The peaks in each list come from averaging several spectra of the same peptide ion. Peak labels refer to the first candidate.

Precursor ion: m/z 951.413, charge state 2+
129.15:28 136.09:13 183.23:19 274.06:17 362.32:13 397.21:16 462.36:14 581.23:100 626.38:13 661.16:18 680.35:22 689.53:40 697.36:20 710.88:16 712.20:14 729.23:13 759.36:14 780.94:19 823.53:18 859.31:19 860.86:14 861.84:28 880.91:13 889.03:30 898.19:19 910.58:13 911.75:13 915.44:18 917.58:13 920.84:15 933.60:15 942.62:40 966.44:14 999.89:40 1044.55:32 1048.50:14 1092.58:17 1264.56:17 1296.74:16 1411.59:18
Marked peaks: y3 +SYK (397.21), y5 +PS (581.23), y6 +M (712.20), y7 +F (859.31), y9 +GQ (1044.55), y11 +GY (1264.56), y12 +M[Oxidation] (1411.59), b10 (915.44), y1-18 (129.15), y12-18^2+ (697.36), b3-18 (274.06), prec-18^2+ (942.62), imm. Y (136.09)
Best match: GSFAGAM[Oxidation]GYGQFMPSSYK - 90%
Mods: oxidation on M7
Calculated mass: 1900.8124 Da
Cleavages seen: 8 of 17
Protein's organism: Escherichia coli
Order taken from the database: G1-A6, G8-Y9, P14-S15, S16-K18

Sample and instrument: Origin (species): Escherichia coli. Fragmentation mode: HCD. Fragment masses are of low resolution, good to about 0.5 m/z.